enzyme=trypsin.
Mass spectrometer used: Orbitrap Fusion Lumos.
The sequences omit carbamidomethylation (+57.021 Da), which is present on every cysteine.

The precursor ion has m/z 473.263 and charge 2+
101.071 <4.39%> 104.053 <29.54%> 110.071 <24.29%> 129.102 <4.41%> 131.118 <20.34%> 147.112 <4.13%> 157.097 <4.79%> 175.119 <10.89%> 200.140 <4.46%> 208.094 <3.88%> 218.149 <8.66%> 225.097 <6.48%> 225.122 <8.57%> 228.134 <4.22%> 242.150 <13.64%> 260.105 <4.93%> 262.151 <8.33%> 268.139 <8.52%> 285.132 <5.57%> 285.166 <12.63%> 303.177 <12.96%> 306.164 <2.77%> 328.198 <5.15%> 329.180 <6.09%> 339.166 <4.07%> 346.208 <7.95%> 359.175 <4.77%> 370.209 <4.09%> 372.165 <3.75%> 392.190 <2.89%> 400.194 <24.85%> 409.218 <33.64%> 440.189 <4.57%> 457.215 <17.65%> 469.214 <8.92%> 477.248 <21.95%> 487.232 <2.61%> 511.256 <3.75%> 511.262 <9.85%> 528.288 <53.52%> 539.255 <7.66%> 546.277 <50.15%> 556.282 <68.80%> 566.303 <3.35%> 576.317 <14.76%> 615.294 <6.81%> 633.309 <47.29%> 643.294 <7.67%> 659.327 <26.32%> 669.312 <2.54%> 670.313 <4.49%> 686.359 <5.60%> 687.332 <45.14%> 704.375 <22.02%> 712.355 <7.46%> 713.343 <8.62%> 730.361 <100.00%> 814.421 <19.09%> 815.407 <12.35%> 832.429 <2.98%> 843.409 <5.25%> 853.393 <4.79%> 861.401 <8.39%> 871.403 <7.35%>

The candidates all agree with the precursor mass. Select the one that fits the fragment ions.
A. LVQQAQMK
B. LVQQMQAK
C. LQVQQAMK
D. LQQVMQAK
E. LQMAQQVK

The answer is D, LQQVMQAK.

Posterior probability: 99%
Peak identities:
101.071: imm(Q)
104.053: imm(M)
129.102: y1-H2O
147.112: y1
200.140: y2-H2O
218.149: y2
225.122: b2-NH3
242.150: b2
328.198: y3-H2O
329.180: y3-NH3
346.208: y3
370.209: b3
477.248: y4
576.317: y5
704.375: y6
815.407: y7-NH3
832.429: y7